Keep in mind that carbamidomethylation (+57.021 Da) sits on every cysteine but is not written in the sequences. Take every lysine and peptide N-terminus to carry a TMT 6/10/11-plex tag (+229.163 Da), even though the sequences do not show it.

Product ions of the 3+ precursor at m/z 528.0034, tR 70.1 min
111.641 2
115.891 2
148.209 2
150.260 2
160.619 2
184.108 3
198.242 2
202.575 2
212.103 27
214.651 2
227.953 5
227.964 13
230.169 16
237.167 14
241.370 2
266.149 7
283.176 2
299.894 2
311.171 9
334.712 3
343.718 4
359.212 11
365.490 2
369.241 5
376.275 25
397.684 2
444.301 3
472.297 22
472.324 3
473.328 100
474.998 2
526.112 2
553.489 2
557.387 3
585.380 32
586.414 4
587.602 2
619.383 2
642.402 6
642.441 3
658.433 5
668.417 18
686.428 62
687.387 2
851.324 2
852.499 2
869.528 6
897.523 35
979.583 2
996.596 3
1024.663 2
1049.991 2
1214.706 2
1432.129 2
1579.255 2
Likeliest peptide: ELLTPNVIPK (very high)
Modified residues: only the fixed ones; Calculated monoisotopic mass: 1580.9907 Da; Precursor error: -1.5 ppm; Matched intensity: 78%; Backbone bonds with an ion: 8 of 9; Measured neutral mass: 1580.988 Da; Order taken from the database: P5-N6
Identified fragments: 184.108 -> internal PN-CO, 212.103 -> internal PN, 230.169 -> intact tag, 237.167 -> y2^2, 311.171 -> internal PNV, 359.212 -> b1, 376.275 -> y1, 444.301 -> a2, 472.297 -> b2, 473.328 -> y2, 557.387 -> a3, 585.380 -> b3, 586.414 -> y3, 658.433 -> a4, 668.417 -> b4-H2O, 686.428 -> b4, 869.528 -> a6, 897.523 -> b6, 996.596 -> b7

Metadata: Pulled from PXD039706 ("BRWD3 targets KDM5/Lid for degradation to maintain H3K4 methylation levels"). The sample under study is from Drosophila melanogaster. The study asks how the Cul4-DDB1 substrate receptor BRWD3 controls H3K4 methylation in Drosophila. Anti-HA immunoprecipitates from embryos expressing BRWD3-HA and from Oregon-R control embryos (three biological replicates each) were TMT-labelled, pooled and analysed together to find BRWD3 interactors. The sample: material: embryos; time: 18-24 h after egg laying; extract: anti-HA immunoprecipitation; mixed conditions: BRWD3-HA IP and Oregon-R control IP, 3 replicates each. Protease: trypsin. Spectra from Orbitrap Fusion, fragmentation method HCD.